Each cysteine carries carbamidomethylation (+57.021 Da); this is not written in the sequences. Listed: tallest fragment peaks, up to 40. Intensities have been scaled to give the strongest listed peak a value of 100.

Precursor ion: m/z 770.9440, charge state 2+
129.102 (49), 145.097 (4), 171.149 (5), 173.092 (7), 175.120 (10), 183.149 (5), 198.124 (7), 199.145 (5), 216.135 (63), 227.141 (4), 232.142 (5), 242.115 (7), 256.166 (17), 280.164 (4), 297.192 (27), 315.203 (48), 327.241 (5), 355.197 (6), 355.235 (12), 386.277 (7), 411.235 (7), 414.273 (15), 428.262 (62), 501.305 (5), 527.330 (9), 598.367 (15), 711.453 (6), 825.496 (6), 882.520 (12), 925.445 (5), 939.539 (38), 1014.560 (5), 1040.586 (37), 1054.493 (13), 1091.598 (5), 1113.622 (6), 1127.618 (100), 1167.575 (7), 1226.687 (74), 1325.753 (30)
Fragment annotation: 175.120 = y1, 232.142 = y2, 428.262 = y4, 527.330 = y5, 598.367 = y6, 711.453 = y7, 825.496 = y8, 882.520 = y9, 939.539 = y10, 1040.586 = y11, 1127.618 = y12, 1226.687 = y13, 1325.753 = y14, 216.135 = b2, 315.203 = b3, 414.273 = b4, 501.305 = b5, 1014.560 = b11, 1113.622 = b12, 411.235 = y4-NH3, 198.124 = b2-H2O, 297.192 = b3-H2O, 386.277 = a4, 171.149 = internal-VV-CO, 199.145 = internal-VV, 327.241 = internal-KVV
Putative IDs: {"SKVVSTGGNIAVPVGR": "99%"}
Calculated monoisotopic mass: 1539.8733 Da
Cleavages seen: 13 of 15
Measured neutral mass: 1539.873 Da

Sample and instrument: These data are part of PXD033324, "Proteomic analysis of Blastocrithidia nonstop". For digestion, trypsin was used. Data were collected with HCD fragmentation on LTQ Orbitrap Elite.